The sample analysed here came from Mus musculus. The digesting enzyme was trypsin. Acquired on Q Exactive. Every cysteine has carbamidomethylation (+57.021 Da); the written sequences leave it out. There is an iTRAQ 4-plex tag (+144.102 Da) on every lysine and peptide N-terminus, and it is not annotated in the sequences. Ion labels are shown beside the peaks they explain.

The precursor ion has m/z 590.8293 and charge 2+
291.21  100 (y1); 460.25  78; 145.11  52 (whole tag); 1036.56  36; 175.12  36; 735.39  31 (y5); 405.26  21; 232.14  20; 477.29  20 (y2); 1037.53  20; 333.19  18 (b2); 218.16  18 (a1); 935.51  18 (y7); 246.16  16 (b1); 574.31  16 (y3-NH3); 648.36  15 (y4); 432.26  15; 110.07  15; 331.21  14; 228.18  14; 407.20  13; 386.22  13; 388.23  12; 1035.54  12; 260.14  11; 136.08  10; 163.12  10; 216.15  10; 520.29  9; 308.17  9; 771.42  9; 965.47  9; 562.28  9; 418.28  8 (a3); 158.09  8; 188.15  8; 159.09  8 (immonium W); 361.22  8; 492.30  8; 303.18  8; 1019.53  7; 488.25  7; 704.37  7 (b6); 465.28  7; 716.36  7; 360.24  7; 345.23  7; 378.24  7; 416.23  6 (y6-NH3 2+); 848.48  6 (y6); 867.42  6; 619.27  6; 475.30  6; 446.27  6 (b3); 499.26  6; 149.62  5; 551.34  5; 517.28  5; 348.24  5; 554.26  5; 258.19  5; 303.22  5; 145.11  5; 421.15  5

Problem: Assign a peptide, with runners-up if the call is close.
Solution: TSISGNWK - almost certain

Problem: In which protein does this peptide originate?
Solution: Synapsin-2 (Syn2, Q64332), residues 330 to 337; the same sequence is also encoded elsewhere (other genes: 1).

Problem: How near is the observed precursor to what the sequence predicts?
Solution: By calculation the m/z is 590.8319, which means an error of -4.3 ppm.

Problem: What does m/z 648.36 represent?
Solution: The ion y4 accounts for m/z 648.36: the last 4 residues (GNWK), charge 1+.